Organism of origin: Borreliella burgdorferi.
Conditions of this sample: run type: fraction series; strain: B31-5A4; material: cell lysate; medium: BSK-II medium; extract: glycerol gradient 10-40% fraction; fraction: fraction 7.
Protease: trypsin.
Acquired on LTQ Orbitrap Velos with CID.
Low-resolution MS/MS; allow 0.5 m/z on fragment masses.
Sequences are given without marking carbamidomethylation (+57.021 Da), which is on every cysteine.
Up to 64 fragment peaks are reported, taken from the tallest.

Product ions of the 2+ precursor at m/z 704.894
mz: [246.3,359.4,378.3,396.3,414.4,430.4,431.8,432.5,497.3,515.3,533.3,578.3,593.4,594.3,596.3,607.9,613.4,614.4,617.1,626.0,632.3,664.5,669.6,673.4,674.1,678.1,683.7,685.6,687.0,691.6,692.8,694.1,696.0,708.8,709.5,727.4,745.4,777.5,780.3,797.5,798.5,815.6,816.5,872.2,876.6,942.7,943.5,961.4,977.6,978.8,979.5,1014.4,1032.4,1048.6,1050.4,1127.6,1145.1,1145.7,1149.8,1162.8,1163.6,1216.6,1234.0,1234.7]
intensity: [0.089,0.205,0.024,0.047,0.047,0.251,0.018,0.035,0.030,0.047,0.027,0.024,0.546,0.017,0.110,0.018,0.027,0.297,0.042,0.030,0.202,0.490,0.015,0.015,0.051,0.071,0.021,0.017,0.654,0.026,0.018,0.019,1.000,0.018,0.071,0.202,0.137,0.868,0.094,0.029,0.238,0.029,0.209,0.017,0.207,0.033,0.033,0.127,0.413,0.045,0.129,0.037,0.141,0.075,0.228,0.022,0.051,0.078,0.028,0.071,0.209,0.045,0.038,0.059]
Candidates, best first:
#1 GTTTATVLAYAIAR - confident
Chemical formula: C62H105N17O20; Theoretical neutral mass: 1407.7722 Da; Intensity explained: 74%; Cleavages seen: 12 of 13; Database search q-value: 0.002; Source protein: Chaperonin GroEL (groEL, P0C923); Location: 87-100; Specificity: one end was not made by the enzyme; Order taken from the database: G1-T2
Fragment matches:
y2	246.3
y3	359.4
y4	430.4
y5	593.4
y6	664.5
y7	777.5
y8	876.6
y9	977.6
y10	1048.6
y11	1149.8
y12²⁺	626.0
b6	533.3
b7	632.3
b8	745.4
b9	816.5
b10	979.5
b12	1163.6
b13	1234.7
b5-H2O	414.4
b6-H2O	515.3
b7-H2O	614.4
b8-H2O	727.4
b9-H2O	798.5
b10-H2O	961.4
b12-H2O	1145.7
b13-H2O	1216.6
prec-H2O²⁺	696.0
y5 isotope	594.3